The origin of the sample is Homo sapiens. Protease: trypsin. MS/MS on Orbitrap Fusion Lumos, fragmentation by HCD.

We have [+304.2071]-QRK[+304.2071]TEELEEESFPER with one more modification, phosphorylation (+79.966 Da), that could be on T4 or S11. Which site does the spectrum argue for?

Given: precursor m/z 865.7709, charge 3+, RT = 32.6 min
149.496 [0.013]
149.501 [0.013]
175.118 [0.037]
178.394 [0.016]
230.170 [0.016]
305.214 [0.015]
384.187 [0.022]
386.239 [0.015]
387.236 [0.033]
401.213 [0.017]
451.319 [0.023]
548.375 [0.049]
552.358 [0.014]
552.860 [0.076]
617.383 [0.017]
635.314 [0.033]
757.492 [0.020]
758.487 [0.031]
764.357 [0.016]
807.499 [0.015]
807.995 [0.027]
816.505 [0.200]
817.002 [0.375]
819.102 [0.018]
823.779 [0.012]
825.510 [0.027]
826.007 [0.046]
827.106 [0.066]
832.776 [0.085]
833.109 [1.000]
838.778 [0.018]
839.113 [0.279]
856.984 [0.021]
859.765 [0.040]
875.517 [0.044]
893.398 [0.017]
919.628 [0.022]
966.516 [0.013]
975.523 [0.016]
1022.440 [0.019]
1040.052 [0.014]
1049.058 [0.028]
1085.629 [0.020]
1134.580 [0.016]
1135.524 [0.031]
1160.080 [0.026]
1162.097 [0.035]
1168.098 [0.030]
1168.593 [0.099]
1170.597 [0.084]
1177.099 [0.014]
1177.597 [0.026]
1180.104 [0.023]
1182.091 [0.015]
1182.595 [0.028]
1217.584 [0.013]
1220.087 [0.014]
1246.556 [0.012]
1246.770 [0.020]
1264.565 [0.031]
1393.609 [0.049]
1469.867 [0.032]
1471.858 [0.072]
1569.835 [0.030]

y5 at 635.314, y9 at 1135.524 and y11 at 1393.609 can be matched with the modification on T4, but not with it on S11. The modified site is T4, giving [+304.2071]-QRK[+304.2071]T[+79.9663]EELEEESFPER.

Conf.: confident, 99%
Ions assigned: 175.118: y1; 305.214: whole tag; 384.187: y3-NH3; 401.213: y3; 552.860: b4-H3PO4^2+; 617.383: b5-H3PO4^2+; 635.314: y5; 764.357: y6; 833.109: precursor-H3PO4^3+; 859.765: precursor-H2O^3+; 893.398: y7; 975.523: b11-H3PO4^2+; 1022.440: y8; 1049.058: b12-H3PO4^2+; 1135.524: y9; 1162.097: b14-H3PO4^2+; 1246.556: y10-H2O; 1264.565: y10; 1393.609: y11